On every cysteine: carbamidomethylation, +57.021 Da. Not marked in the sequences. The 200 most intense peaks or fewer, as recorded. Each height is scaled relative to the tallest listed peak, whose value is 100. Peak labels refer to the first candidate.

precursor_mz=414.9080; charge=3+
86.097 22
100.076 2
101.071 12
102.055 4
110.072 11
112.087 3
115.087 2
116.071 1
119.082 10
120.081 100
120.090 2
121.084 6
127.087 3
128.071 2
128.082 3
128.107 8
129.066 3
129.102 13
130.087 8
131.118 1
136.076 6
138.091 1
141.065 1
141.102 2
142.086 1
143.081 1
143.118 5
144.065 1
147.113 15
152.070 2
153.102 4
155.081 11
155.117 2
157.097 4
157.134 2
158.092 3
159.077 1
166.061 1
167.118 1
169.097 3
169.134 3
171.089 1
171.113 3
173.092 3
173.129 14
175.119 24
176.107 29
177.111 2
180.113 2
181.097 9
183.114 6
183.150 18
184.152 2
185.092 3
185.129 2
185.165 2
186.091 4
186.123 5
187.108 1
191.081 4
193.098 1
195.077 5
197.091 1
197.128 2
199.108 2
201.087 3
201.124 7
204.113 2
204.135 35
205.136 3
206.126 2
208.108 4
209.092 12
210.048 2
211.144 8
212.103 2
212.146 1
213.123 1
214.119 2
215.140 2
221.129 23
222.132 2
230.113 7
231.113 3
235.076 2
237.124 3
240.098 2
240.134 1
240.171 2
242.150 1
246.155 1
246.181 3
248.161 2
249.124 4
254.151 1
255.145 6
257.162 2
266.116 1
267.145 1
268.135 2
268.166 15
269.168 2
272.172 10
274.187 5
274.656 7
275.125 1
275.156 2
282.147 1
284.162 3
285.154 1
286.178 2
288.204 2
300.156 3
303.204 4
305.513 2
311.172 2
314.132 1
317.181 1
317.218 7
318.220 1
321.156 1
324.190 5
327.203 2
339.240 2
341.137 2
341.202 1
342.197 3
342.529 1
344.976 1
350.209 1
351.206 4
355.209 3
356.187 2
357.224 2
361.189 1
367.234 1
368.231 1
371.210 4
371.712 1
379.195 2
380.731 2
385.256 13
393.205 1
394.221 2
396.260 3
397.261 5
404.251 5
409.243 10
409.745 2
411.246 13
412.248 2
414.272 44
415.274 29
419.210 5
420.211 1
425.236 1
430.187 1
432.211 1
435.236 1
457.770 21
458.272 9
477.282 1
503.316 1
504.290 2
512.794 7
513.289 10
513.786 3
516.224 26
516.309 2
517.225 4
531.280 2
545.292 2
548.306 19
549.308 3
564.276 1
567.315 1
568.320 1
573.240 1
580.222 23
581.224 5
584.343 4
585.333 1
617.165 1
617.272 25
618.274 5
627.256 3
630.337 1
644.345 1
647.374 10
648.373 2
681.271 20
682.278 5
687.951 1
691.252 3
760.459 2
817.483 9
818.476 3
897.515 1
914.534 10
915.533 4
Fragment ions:
m/z 86.097: Imm-L/I
m/z 101.071: Imm-Q
m/z 110.072: Imm-H
m/z 112.087: Imm-R-NH3
m/z 158.092: y1-NH3+
m/z 173.129: a2+
m/z 175.119: y1+
m/z 183.114: b2-H2O+
m/z 201.124: b2+
m/z 206.126: y3++
m/z 257.162: y2-NH3+
m/z 268.166: int(PGL)
m/z 269.168: int(PGL) iso1
m/z 274.187: y2+
m/z 274.656: y4++
m/z 275.156: y4++ iso1
m/z 311.172: b3-H2O+
m/z 324.190: y5++
m/z 367.234: int(PGLV)
m/z 380.731: y6++
m/z 394.221: y3-NH3+
m/z 409.243: y7++
m/z 409.745: y7++ iso1
m/z 411.246: y3+
m/z 412.248: y3+ iso1
m/z 457.770: y8++
m/z 458.272: y8++ iso1
m/z 504.290: int(PGLVH)
m/z 513.289: y9-NH3++
m/z 513.786: y9-NH3++ iso1
m/z 531.280: y4-NH3+
m/z 548.306: y4+
m/z 549.308: y4+ iso1
m/z 647.374: y5+
m/z 648.373: y5+ iso1
m/z 760.459: y6+
m/z 817.483: y7+
m/z 914.534: y8+
m/z 915.533: y8+ iso1
Proposed peptide: VTQPGLVHHVR - 0.99
Chemical formula: C55H91N19O14; Monoisotopic mass: 1241.6993 Da; Error: +2.3 ppm; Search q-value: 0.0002; From protein: Peptidase M16 N-terminal domain-containing protein (ucr-2.3, Q9TZ33); Position in protein: 57-67; Organism: Caenorhabditis elegans

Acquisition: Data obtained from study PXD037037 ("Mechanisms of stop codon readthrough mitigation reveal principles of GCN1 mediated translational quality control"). The study's record names Caenorhabditis elegans and Homo sapiens. Protease: trypsin. The spectra come from Q Exactive HF, and fragmentation was by HCD.